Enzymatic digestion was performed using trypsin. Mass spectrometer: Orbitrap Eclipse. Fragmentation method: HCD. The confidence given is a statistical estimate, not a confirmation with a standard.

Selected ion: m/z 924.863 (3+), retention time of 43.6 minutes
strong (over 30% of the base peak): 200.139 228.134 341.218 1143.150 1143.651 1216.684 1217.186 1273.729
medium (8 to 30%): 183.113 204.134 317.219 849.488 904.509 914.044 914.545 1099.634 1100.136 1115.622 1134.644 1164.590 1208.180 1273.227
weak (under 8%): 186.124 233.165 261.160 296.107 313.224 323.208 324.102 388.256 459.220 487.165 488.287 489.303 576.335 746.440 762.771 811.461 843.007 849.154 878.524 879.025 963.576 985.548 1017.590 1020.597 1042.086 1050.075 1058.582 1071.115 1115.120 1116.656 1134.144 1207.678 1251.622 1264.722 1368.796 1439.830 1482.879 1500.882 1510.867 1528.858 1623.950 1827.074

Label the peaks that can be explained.
186.12 [y2-H2O+] | 200.14 [a2+] | 204.13 [y2+] | 228.13 [b2+] | 233.17 [int LF-CO] | 261.16 [int LF] | 313.22 [a3+] | 317.22 [y3+] | 323.21 [b3-H2O+] | 341.22 [b3+] | 388.26 [y4+] | 488.29 [b4+] | 489.30 [y5+] | 576.34 [y6+] | 746.44 [y8+] | 811.46 [y26+++] | 843.01 [y18++] | 849.15 [y27+++] | 849.49 [y27+++ isotope] | 878.52 [y19++] | 879.03 [y19++ isotope] | 904.51 [y10+] | 914.04 [y20++] | 914.55 [y20++ isotope] | 963.58 [y21++] | 1017.59 [y11+] | 1020.60 [y22++] | 1071.12 [y23++] | 1099.63 [y24++] | 1100.14 [y24++ isotope] | 1116.66 [y12+] | 1134.64 [y25-NH3++] | 1143.15 [y25++] | 1143.65 [y25++ isotope] | 1207.68 [y26-H2O++] | 1208.18 [y26-NH3++] | 1216.68 [y26++] | 1217.19 [y26++ isotope] | 1264.72 [y27-NH3++] | 1273.23 [y27++] | 1273.73 [y27++ isotope] | 1827.07 [y20+]

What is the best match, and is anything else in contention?
#1 NILFSGTNVAAGKARGVVIGTGLSTAIGK: very strong, 99%